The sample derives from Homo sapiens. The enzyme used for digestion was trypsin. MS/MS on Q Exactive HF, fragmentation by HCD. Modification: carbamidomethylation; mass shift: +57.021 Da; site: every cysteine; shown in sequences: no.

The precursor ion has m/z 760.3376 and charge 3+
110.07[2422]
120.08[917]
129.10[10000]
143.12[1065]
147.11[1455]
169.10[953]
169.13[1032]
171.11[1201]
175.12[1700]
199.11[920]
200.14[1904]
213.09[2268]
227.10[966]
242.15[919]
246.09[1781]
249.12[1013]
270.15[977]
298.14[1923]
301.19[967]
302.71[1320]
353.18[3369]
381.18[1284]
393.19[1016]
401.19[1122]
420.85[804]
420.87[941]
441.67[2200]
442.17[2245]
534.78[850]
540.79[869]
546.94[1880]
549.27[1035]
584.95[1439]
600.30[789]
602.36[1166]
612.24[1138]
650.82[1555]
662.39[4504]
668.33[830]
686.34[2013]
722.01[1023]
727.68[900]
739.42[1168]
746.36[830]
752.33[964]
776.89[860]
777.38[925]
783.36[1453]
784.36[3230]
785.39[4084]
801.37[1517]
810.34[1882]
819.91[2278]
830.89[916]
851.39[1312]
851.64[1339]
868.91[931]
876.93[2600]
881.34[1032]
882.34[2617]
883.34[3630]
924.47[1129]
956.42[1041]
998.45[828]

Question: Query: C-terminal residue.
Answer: Arginine [R].

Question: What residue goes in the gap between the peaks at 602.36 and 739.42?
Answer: The gap equals 137.06 and corresponds to histidine (H), which has a residue mass of 137.06.

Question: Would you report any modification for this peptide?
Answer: Yes, list cyclisation to pyroglutamate on the N-terminus and phosphorylation on S6.

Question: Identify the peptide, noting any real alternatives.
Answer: [-17.0265]-QSVMNS[+79.9663]PTATMNNTHSNILR, probability 0.99

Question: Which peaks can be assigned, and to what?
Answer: {"imm H": 110.07, "y(1)": 175.12, "a(3)": 270.15, "b(3)": 298.14, "y(9)²⁺": 534.78, "y(10)²⁺": 600.30, "y(5)": 602.36, "b(6)-H3PO4": 612.24, "y(11)²⁺": 650.82, "y(12)²⁺": 686.34, "prec-H3PO4³⁺": 727.68, "y(6)": 739.42, "y(14)-NH3²⁺": 776.89, "y(14)-NH3²⁺+i": 777.38, "y(14)²⁺": 785.39, "b(8)-H3PO4": 810.34, "y(15)-H3PO4²⁺": 819.91, "y(16)-H3PO4²⁺": 876.93}

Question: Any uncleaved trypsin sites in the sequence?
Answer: No, none.

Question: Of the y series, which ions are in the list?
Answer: y1, y5, y6, y9, y10, y11, y12 and y14.

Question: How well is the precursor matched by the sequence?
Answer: Against the calculated m/z of 760.3363, the error is +1.7 ppm.